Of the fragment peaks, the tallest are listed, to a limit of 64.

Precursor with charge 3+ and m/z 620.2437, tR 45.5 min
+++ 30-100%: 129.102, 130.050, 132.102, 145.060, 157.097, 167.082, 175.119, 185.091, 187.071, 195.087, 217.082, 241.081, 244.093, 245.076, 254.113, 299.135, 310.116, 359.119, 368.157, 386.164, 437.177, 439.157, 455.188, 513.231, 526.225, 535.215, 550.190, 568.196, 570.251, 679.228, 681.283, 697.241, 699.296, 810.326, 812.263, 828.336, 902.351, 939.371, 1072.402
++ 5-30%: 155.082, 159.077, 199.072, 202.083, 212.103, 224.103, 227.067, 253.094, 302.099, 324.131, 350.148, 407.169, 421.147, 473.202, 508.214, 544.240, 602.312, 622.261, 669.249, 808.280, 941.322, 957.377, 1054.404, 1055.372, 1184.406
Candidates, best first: {"SGGPSSAGGEDEEEGHDEL": "confident"}
Modified residues: none; Formula: C72H107N21O37; Share of listed intensity explained: 49%; Backbone bonds with an ion: 13 of 18; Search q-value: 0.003; Taxon: Marchantia polymorpha; Measured neutral mass: 1857.709 Da; Order not shown by the fragments: S1-G2, G8-E10, H16-E18
Peaks accounted for: 132.102 y1; 513.231 y4; 570.251 y5; 699.296 y6; 350.148 y6^2; 828.336 y7; 957.377 y8; 1072.402 y9; 145.060 b2; 202.083 b3; 299.135 b4; 386.164 b5; 473.202 b6; 544.240 b7; 902.351 b11; 681.283 y6-H2O; 810.326 y7-H2O; 939.371 y8-H2O; 1054.404 y9-H2O; 368.157 b5-H2O; 455.188 b6-H2O; 526.225 b7-H2O; 212.103 int GGP; 244.093 int GGE; 302.099 int GED; 310.116 int GHD; 324.131 int EGH; 359.119 int GGED; 439.157 int EGHD

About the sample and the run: Organism(s): Marchantia polymorpha. Digestion was done with trypsin. Instrument: Orbitrap Exploris 480, HCD.